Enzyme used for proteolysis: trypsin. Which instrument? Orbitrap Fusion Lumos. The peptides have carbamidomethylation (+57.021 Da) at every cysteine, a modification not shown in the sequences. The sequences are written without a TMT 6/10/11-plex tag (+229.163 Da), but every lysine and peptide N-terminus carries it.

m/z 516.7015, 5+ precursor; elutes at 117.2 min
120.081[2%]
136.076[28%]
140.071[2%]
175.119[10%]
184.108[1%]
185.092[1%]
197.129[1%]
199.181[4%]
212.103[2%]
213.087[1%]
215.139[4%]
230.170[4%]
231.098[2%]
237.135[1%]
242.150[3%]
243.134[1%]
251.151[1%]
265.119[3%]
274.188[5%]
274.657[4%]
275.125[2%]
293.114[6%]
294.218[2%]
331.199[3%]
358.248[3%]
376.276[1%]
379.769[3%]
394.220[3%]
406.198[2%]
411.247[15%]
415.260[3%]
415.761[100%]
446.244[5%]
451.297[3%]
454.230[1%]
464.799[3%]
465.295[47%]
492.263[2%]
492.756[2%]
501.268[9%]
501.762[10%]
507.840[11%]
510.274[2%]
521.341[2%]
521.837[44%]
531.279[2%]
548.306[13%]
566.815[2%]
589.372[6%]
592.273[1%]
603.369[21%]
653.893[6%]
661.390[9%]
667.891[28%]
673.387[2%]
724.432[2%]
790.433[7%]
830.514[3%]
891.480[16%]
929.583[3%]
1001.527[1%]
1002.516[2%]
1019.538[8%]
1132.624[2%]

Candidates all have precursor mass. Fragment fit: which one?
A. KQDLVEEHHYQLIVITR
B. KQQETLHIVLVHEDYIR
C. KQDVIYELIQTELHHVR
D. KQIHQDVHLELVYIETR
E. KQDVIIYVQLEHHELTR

KQDVIYELIQTELHHVR, choice C. Counting the matched b and y ions gives 6 for A, 3 for B, 24 for C, 3 for D and 8 for E.

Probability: 99%
Explained peaks: {"b3²⁺": 415.761, "b4²⁺": 465.295, "b5²⁺": 521.837, "Imm-Y": 136.076, "b7²⁺": 667.891, "b6²⁺": 603.369, "y7": 891.480, "y3": 411.247, "y4": 548.306, "y1": 175.119, "y8-NH3²⁺": 501.762, "y8-H2O²⁺": 501.268, "y5": 661.390, "y8": 1019.538, "y6": 790.433, "internal YE": 293.114, "y2": 274.188, "y7²⁺": 446.244, "whole tag": 230.170, "internal EL-CO": 215.139, "y4²⁺": 274.657, "y5²⁺": 331.199, "internal YE-CO": 265.119, "y3-NH3": 394.220, "b3": 830.514, "b2²⁺": 358.248, "internal IQ": 242.150, "b4": 929.583, "y8-NH3": 1002.516, "b8²⁺": 724.432, "y9²⁺": 566.815, "internal TE": 231.098, "internal IYE": 406.198, "y8²⁺": 510.274, "y9": 1132.624, "internal HH": 275.125, "y4-NH3": 531.279, "b1²⁺": 294.218, "internal EL": 243.134, "internal LH": 251.151, "internal TE-H2O": 213.087, "internal HV": 237.135, "y8-H2O": 1001.527}